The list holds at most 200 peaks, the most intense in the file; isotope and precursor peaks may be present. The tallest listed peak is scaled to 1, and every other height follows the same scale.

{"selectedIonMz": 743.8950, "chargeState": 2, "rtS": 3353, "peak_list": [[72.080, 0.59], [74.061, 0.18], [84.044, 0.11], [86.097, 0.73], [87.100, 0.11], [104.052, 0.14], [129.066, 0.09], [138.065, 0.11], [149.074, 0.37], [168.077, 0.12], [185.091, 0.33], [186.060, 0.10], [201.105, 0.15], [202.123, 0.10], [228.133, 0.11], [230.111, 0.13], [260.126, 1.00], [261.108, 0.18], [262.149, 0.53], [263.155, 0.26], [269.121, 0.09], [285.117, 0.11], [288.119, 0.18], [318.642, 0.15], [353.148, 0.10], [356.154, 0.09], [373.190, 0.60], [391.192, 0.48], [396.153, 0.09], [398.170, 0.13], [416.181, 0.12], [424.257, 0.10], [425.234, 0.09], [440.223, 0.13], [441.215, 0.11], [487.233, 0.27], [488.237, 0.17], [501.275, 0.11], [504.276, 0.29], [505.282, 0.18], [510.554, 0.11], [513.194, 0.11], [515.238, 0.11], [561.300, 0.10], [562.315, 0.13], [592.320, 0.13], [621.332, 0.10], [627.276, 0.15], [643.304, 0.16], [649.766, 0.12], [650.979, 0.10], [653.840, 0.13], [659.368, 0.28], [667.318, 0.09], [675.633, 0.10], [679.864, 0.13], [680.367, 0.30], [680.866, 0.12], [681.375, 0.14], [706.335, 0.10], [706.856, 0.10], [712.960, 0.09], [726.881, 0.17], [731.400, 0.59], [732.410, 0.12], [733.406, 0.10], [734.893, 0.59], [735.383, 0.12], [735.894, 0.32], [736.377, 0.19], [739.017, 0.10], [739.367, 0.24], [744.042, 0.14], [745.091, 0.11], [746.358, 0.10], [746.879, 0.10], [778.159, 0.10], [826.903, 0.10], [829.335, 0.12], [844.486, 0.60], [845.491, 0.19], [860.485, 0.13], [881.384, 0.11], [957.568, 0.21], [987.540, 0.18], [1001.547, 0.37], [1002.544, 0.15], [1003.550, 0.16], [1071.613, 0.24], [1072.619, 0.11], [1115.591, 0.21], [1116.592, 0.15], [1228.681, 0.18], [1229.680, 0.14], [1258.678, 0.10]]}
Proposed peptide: GATGENLLNLLESR
P(correct): 99%
Competing matches: none close
Mods: none | Elemental formula: C62H107N19O23 | Monoisotopic mass: 1485.7787 Da | Precursor error: -2.2 ppm | Matched intensity: 37% | Cleavages seen: 9 of 13 | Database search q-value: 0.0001 | Taxon: Methylotuvimicrobium alcaliphilum
Matched peaks: 74.061 immonium T, 84.044 immonium E-18, 86.097 immonium L/I, 87.100 immonium L/I isotope, 129.066 b_2, 230.111 b_3, 262.149 y_2, 269.121 b_4-18, 288.119 int. TGE, 391.192 y_3, 398.170 b_5-18, 416.181 b_5, 504.276 y_4, 505.282 y_4 isotope, 513.194 b_6-17, 592.320 y_10-17^2+, 643.304 b_7, 679.864 y_12^2+, 731.400 y_6, 732.410 y_6 isotope, 734.893 parent-18^2+, 735.383 parent-17^2+, 739.367 b_8-17, 844.486 y_7, 845.491 y_7 isotope, 957.568 y_8, 1071.613 y_9, 1072.619 y_9 isotope
Probable second peptide in the scan: MQLNPSEISDLIK (2+), giving 373.190 b_3, 487.233 b_4, 1001.547 y_9, 1115.591 y_10, 1228.681 y_11

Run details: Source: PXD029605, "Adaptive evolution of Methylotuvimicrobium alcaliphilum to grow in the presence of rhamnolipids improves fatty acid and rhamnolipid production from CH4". Sampled organism(s): Methylotuvimicrobium alcaliphilum 20Z. Recorded for this sample: material: cells; medium: Pi medium with methane. The proteins were cleaved with trypsin. These spectra were measured on 6550 iFunnel Q-TOF LC/MS.